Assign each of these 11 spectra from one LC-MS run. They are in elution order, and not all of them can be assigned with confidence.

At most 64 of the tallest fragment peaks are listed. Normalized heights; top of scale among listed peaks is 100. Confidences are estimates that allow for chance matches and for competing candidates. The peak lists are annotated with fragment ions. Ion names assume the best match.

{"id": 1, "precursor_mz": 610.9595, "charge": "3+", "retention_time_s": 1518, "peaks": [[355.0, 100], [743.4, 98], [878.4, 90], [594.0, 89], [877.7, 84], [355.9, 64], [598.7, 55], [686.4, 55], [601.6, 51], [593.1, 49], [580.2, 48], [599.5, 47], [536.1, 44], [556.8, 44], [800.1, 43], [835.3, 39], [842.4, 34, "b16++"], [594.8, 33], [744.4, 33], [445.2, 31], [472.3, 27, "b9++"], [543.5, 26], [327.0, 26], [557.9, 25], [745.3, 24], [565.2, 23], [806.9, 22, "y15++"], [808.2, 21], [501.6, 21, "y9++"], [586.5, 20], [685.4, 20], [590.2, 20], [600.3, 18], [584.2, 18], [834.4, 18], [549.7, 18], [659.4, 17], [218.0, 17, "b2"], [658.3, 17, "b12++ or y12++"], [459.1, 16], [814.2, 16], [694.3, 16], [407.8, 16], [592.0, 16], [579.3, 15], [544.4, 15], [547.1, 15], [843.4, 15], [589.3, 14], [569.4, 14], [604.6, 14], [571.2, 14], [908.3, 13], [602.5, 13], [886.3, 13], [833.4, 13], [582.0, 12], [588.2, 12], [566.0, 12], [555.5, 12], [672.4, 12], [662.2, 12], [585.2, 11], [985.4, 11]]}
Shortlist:
1. GC[+57.0215]LSPQGENEDKGPITK via the M+1 peak [tentative, 40%]
2. SNIWVAGDAAC[+57.0215]FYDIK via the M+1 peak [doubtful, 5%]

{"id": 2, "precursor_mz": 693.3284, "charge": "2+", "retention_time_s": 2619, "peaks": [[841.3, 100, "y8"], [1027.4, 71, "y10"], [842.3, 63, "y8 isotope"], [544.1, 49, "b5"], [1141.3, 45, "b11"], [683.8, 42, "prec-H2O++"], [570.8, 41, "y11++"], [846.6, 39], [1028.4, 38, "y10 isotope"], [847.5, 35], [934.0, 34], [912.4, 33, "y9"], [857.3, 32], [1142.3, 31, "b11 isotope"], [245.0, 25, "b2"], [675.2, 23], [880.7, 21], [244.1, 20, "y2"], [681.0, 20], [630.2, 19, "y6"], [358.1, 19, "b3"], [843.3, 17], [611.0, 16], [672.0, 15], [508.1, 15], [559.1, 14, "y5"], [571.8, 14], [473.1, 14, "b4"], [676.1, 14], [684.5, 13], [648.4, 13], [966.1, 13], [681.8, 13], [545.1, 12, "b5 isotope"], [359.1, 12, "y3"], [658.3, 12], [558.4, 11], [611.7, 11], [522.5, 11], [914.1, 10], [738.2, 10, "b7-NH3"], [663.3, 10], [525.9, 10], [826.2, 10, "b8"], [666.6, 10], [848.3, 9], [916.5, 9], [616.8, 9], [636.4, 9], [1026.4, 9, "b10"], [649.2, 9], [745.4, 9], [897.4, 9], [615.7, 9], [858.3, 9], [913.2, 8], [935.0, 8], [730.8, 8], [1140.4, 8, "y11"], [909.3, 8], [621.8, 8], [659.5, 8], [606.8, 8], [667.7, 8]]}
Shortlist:
1. DEIDAPNASLDPK via the M+1 peak [tentative, 55%]
2. DEIDAPN[+0.9840]ASLDPK [doubtful, 35%]

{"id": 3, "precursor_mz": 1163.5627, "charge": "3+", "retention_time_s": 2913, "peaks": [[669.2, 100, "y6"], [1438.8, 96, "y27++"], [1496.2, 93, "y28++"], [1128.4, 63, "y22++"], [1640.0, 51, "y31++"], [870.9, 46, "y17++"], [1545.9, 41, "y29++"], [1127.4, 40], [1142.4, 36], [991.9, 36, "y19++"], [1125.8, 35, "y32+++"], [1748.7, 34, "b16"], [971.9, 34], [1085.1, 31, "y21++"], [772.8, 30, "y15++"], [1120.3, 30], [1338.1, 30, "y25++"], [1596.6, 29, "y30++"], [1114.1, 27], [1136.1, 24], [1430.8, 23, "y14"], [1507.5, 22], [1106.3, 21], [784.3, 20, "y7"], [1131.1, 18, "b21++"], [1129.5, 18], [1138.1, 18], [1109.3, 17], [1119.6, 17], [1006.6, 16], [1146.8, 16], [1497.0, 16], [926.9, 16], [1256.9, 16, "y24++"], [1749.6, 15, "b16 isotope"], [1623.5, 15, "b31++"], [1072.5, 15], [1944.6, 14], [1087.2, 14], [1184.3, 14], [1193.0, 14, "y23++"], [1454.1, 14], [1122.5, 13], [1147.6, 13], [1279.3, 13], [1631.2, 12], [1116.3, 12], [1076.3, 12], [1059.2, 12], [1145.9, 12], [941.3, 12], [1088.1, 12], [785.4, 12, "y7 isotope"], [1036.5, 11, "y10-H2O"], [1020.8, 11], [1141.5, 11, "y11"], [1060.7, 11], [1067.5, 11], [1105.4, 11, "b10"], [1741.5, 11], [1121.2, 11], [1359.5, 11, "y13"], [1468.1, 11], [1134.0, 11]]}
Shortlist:
1. IPSTVDSNYQQSSVNQPVNAMSSQAAN[+0.9840]ARPTPK [fairly confident, 85%]
Mods: deamidation on N27
Elemental formula: C145H234N44O54S
Intensity explained: 58%
Residues whose order the peaks leave open: S7-N8, S13-V14, N15-Q16, P17-V18, S23-A26, A28-T31, P32-K33

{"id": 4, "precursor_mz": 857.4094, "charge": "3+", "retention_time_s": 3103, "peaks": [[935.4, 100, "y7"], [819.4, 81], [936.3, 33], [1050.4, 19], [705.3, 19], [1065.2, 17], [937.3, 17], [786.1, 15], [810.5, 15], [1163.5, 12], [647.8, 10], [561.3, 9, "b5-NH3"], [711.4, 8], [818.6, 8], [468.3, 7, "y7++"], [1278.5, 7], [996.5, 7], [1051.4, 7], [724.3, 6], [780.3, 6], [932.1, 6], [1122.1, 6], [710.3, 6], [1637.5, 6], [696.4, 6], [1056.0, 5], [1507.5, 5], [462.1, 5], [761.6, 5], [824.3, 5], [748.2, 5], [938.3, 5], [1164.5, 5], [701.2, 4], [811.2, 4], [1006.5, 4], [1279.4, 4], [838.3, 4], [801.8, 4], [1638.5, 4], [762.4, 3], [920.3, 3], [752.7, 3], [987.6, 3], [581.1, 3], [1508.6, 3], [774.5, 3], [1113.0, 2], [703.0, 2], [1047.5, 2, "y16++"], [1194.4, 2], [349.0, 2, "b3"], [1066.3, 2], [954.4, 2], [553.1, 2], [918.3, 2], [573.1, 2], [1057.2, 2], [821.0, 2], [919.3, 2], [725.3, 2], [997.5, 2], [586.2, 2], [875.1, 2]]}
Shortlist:
1. HNPKTNEDFEFLYNALEFWR [doubtful, 15%]
2. CDACPVGFTGPM[+15.9949]VQGVGINFAKTNK [doubtful, 10%]

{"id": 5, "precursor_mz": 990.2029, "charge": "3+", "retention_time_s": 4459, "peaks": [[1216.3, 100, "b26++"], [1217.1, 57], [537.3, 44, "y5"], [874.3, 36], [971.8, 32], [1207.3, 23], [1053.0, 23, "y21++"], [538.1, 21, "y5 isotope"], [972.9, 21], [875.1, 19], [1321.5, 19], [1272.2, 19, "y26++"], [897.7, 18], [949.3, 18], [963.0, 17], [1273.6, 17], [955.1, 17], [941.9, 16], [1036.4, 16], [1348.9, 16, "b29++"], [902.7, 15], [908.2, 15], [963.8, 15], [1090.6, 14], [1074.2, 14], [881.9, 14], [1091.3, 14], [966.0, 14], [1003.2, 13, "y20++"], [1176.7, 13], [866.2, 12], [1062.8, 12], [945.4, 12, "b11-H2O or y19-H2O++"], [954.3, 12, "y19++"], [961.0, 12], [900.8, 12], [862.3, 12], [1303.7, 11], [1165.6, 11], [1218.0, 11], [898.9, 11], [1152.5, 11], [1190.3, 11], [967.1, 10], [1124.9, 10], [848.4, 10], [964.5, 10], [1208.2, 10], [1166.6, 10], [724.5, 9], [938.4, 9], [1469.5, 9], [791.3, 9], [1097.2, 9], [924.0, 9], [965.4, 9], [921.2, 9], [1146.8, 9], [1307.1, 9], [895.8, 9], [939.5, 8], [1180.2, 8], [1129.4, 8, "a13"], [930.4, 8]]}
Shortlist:
1. KPAAGLSAAPVPPAAAPLLDFSSDSVPPAPR via the M+1 peak [doubtful, 30%]

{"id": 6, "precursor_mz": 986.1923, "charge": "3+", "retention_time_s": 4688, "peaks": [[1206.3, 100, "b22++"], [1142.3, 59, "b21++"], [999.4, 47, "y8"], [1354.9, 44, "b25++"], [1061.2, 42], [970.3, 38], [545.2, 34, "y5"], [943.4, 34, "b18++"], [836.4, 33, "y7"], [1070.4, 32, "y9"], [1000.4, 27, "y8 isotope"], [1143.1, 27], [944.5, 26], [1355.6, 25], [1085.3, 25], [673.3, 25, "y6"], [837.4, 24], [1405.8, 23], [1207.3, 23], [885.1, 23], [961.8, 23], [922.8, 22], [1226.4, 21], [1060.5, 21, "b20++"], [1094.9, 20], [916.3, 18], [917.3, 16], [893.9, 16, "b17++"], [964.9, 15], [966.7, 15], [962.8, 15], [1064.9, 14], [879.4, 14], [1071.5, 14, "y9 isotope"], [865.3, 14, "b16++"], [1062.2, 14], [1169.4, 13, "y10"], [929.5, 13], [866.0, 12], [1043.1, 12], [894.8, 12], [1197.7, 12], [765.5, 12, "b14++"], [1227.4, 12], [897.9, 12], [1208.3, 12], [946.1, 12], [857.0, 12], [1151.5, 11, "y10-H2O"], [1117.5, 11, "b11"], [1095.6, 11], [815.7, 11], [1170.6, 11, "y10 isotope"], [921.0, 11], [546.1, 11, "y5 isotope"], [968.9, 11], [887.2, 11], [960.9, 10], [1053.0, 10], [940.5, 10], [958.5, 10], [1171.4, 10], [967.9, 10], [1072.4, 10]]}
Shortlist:
1. AITETAHPPQAWILVTGVAYYQPSLTK via the M+1 peak [fairly confident, 90%]
Mods: none
Elemental formula: C138H211N33O39
Intensity explained: 44%
Residues whose order the peaks leave open: A1-A11, W12-L14, V15-T16, P23-L25, T26-K27

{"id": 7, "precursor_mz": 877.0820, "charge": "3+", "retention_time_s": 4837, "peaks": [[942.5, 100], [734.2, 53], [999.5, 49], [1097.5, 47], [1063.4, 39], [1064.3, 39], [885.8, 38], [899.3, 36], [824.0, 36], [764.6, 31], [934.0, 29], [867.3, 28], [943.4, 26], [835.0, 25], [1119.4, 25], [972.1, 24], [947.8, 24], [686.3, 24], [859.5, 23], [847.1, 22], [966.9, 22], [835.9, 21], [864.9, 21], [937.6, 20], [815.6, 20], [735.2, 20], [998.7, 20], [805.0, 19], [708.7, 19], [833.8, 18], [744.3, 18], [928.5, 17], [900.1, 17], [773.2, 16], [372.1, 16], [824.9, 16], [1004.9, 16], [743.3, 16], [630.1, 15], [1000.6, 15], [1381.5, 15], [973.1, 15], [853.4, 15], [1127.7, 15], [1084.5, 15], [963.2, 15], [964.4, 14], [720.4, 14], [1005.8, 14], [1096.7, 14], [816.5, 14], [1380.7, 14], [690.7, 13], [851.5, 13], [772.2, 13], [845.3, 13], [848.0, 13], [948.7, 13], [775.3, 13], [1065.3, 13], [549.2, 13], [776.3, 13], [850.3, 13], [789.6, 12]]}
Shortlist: unknown

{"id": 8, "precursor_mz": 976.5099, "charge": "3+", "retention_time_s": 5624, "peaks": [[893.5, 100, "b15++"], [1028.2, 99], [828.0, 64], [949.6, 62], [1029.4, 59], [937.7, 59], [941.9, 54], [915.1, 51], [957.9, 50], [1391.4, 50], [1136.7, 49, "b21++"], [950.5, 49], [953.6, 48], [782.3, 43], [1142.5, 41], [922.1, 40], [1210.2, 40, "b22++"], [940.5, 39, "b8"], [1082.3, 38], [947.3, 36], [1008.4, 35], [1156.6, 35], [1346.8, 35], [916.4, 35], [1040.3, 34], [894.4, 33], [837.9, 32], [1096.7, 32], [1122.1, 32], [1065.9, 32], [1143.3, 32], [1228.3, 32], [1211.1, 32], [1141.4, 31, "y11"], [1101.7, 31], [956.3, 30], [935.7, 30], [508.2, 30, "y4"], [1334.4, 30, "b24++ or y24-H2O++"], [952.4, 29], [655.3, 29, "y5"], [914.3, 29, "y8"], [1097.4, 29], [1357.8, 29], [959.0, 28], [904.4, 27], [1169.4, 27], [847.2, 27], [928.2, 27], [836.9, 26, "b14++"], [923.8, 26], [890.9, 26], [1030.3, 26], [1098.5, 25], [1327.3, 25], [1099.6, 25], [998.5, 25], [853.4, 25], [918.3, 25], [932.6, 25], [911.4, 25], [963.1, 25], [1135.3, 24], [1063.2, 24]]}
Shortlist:
1. IQLINNMLDKVNEM[+15.9949]IIGGGMAFTFLK via the M+1 peak [doubtful, 20%]
2. IQLINNMLDKVN[+0.9840]EM[+15.9949]IIGGGMAFTFLK [doubtful, 10%]
3. IQLIN[+0.9840]NM[+15.9949]LDKVNEMIIGGGMAFTFLK [doubtful, 5%]
4. IQLIN[+0.9840]NMLDKVNEM[+15.9949]IIGGGMAFTFLK [doubtful, 5%]

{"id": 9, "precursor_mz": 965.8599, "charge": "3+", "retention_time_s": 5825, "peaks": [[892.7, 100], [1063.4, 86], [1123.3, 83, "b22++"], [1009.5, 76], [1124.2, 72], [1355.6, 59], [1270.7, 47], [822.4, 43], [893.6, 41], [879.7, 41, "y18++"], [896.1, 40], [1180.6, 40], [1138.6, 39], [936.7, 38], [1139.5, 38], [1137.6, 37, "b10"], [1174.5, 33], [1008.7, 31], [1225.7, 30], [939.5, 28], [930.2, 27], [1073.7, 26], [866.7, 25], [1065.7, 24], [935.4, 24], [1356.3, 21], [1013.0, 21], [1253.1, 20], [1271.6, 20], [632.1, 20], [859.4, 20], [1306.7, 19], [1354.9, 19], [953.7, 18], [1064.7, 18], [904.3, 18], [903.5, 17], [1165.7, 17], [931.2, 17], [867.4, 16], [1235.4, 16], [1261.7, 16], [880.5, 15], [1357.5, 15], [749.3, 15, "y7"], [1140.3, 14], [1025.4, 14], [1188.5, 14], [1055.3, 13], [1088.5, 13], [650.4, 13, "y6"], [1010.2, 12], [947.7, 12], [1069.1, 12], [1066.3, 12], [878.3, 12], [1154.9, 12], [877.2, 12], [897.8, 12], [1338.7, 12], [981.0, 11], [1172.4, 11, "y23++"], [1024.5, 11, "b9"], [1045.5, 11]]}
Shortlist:
1. VQVPQVMLELPGTQVAGGDLLVGEGIFK via the M+1 peak [doubtful, 30%]

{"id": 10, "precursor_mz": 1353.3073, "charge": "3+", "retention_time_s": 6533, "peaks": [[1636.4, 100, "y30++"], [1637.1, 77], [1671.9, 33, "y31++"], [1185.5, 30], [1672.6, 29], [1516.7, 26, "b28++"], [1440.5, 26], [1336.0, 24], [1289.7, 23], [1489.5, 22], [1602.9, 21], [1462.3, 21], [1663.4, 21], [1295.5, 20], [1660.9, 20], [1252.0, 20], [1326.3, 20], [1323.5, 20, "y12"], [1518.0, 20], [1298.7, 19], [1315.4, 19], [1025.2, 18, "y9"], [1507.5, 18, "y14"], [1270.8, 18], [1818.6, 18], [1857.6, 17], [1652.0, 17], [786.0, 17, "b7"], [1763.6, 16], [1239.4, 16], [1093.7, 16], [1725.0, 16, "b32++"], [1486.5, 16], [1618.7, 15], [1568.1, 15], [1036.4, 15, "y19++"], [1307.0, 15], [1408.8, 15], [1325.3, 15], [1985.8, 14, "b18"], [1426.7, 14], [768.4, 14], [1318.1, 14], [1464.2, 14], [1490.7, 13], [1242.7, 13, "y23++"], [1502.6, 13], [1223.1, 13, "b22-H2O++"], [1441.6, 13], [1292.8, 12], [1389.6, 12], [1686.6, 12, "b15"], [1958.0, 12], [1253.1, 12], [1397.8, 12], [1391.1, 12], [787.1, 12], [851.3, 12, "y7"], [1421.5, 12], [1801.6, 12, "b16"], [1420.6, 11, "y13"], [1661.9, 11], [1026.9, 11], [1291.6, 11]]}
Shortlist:
1. ESQEQLAPLSDDFLLDALSQDFSSPANISSLEFEDAK via the M+1 peak [fairly confident, 90%]
Mods: none
Elemental formula: C177H270N42O67
Intensity explained: 29%
Residues whose order the peaks leave open: E1-L6, P8-L14, A17-L18, S19-S23, A26-I28, L31-E32, F33-K37

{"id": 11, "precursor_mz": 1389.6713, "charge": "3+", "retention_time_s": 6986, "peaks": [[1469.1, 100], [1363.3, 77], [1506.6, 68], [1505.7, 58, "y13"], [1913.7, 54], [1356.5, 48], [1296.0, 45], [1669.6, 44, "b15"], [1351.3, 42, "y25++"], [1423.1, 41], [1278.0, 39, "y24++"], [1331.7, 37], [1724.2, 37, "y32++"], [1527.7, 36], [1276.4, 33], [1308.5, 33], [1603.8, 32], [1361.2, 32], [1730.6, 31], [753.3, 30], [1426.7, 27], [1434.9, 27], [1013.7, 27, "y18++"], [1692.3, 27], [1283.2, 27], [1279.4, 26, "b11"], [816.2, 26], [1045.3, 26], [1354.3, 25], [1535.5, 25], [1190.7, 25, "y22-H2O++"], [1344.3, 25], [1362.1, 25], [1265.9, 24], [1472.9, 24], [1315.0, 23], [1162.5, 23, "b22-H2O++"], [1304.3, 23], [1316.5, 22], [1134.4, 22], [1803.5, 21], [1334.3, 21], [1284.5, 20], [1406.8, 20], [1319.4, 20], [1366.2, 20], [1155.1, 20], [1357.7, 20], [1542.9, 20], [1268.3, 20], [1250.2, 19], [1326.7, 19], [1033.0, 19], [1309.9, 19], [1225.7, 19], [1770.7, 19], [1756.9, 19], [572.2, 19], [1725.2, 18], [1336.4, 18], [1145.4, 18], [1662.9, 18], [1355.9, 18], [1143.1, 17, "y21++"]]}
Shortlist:
1. DIWFGTPEGEFVSM[+15.9949]GVISDGNSYGVPDDLLYSFPVVIK via the M+1 peak [doubtful, 20%]
2. DIWFGTPEGEFVSM[+15.9949]GVISDGN[+0.9840]SYGVPDDLLYSFPVVIK [doubtful, 5%]

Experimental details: Proteolytic enzyme: trypsin. Peptides were fragmented with CID. Fragment masses are of low resolution, good to about 0.5 m/z.